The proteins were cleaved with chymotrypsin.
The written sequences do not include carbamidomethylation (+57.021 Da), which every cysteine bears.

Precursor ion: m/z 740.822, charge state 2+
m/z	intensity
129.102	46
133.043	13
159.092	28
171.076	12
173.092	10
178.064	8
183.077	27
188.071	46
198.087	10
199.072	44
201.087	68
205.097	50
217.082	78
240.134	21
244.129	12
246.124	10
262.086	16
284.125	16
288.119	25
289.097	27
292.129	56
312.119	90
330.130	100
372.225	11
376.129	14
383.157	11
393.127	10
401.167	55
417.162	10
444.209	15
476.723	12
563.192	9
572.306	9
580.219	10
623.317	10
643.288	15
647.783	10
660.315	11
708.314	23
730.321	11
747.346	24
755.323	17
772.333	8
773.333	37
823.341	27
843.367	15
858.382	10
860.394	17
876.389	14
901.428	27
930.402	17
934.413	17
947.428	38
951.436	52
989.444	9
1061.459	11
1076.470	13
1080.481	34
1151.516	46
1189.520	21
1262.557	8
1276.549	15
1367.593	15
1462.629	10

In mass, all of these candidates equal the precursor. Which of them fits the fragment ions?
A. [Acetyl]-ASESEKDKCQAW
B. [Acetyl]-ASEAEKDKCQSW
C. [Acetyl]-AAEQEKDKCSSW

B - [Acetyl]-ASEAEKDKCQSW. b and y ion matches: 7 for A, 17 for B and 5 for C.

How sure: almost certain, 99%
Explained peaks:
133.043,C(cam) immonium
159.092,W immonium
173.092,a2
183.077,b2-H2O
199.072,int(SE-H2O)
201.087,b2
205.097,y1
217.082,int(SE)
244.129,int(KD)
288.119,int(SEA)
289.097,int(CQ)
292.129,y2
312.119,b3-H2O
330.130,b3
372.225,int(KDK)
376.129,int(CQS)
383.157,b4-H2O
401.167,b4
417.162,int(SEAE)
444.209,int(AEKD)
563.192,y4-NH3
580.219,y4
708.314,y5
755.323,b7-H2O
773.333,b7
823.341,y6
901.428,b8
934.413,y7-NH3
951.436,y7
1061.459,b9
1080.481,y8
1151.516,y9
1189.520,b10
1262.557,y10-H2O
1276.549,b11
1367.593,y11